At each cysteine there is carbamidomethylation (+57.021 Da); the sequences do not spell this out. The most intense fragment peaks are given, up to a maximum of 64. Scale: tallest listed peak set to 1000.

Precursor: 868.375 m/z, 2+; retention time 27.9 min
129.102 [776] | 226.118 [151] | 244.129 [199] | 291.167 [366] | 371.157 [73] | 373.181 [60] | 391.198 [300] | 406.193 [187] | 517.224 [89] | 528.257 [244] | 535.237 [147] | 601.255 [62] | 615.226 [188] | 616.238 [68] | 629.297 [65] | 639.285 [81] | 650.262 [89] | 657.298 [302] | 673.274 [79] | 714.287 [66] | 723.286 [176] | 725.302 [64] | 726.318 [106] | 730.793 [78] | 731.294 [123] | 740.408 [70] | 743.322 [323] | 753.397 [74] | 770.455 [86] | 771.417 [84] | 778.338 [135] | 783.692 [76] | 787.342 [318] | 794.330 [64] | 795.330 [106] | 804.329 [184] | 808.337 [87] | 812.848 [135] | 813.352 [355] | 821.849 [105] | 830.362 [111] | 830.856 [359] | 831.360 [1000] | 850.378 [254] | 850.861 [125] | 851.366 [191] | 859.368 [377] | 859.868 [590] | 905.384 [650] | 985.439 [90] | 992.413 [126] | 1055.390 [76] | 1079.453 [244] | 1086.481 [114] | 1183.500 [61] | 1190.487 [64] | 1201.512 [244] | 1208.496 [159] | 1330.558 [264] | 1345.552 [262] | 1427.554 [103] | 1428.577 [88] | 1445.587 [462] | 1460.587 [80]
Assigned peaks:
- 291.17: y(3) +KSG
- 406.19: y(4) +D
- 535.24: y(5) +E
- 650.26: y(6) +D
- 808.34: y(8) +GT
- 905.38: y(9) +P
- 992.41: y(10) +S
- 1079.45: y(11) +S
- 1208.50: y(12) +E
- 1345.55: y(13) +H
- 673.27: y(13) 2+
- 1460.59: y(14) +D
- 730.79: y(14) 2+
- 804.33: y(15) 2+ +F
- 391.20: b(3) +KFD
- 528.26: b(4) +H
- 657.30: b(5) +E
- 831.36: b(7) +SS
- 985.44: b(9) +PG
- 1086.48: b(10) +T
- 1201.51: b(11) +D
- 601.26: b(11) 2+
- 1330.56: b(12) +E
- 1445.59: b(13) +D
- 723.29: b(13) 2+
- 787.34: b(14) 2+ +K
- 830.86: b(15) 2+ +S
- 517.22: y(5)-H2O
- 1190.49: y(12)-H2O
- 795.33: y(15)-H2O 2+
- 373.18: b(3)-H2O
- 639.29: b(5)-H2O
- 726.32: b(6)-H2O
- 813.35: b(7)-H2O
- 1183.50: b(11)-H2O
- 1427.55: b(13)-H2O
- 714.29: b(13)-H2O 2+
- 778.34: b(14)-H2O 2+
- 821.85: b(15)-H2O 2+
- 859.37: prec-H2O 2+
- 859.87: prec-NH3 2+
- 244.13: DK internal
- 371.16: PGTD internal
- 615.23: PGTDED internal
- 731.29: y(14) 2+ isotope
Candidate sequences:
1. KFDHESSPGTDEDKSG, probability 99%
Mods: none
Calculated monoisotopic mass: 1734.7333 Da
Matched intensity: 77%
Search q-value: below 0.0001
Protein's organism: Homo sapiens
Measured neutral mass: 1734.735 Da
Order not shown by the fragments: none

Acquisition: The sample was obtained from Homo sapiens. The sample: material: cells; extract: anti-Flag immunoprecipitation. The sample was digested using trypsin. These are HCD spectra acquired on Q Exactive HF.